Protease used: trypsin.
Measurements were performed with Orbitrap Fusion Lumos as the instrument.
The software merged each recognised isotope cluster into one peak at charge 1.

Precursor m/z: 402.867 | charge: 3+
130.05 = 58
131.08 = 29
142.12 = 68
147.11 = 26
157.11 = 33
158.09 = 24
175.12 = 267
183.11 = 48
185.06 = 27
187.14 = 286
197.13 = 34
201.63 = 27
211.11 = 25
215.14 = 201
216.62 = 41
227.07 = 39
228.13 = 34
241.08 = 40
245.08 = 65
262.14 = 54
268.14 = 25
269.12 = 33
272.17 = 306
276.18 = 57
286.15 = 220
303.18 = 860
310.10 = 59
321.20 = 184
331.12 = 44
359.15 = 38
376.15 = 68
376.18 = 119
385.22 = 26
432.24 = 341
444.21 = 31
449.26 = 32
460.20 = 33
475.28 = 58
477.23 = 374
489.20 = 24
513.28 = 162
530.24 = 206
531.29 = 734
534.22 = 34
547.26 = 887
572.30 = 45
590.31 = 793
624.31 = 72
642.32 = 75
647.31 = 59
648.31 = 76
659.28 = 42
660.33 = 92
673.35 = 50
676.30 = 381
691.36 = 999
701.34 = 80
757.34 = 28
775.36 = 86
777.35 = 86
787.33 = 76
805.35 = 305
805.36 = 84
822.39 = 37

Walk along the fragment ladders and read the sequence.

Neutral mass 1205.579 Da (precursor m/z 402.867, 3+).

Starting from water plus a proton (19.018), the y series reads from the C-terminus:
y1 175.12: +156.10 = R
y2 303.18: +128.06 = Q
y4 531.29: +228.11 = possibly D + L/I, or E + V, or M + P (order not shown)
y5 660.33: +129.04 = E
y6 775.36: +115.03 = D
From the final y ion to the whole peptide (MH+): 431.23 = a gap that this step does not resolve

Here is the b series, read from the N-terminus and starting from a proton (1.007):
b ion 432.24: +431.23 = a gap that this step does not resolve
b ion 547.26: +115.02 = D
b ion 676.30: +129.04 = E
b ion 805.35: +129.05 = E
(MH+ - H2O) less the final b ion: 383.23 = a gap that this step does not resolve

The complement of y 303.18 lies 99.06 from b 805.35: V

Result: (431.23 Da)DEEVQR, incomplete where a mass is shown.

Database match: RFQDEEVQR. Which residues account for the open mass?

431.23 Da is RFQ, whose residues add up to 431.228.
The peptide's calculated mass is 1205.579 Da.

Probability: 99%
Ion assignments:
* 547.26 = b4
* 303.18 = y2
* 531.29 = y4
* 676.30 = b5
* 432.24 = b3
* 805.35 = b6
* 175.12 = y1
* 286.15 = y2-NH3
* 530.24 = b4-NH3
* 513.28 = y4-H2O
* 660.33 = y5
* 775.36 = y6
* 777.35 = a6
* 648.31 = a5
* 642.32 = y5-H2O
* 245.08 = int DE
* 276.18 = a2
* 659.28 = b5-NH3
* 216.62 = b3++
* 227.07 = int DE-H2O
* 228.13 = int VQ
* 157.11 = y1-H2O
* 757.34 = y6-H2O
* 201.63 = y3++
* 385.22 = y3-NH3
* 158.09 = y1-NH3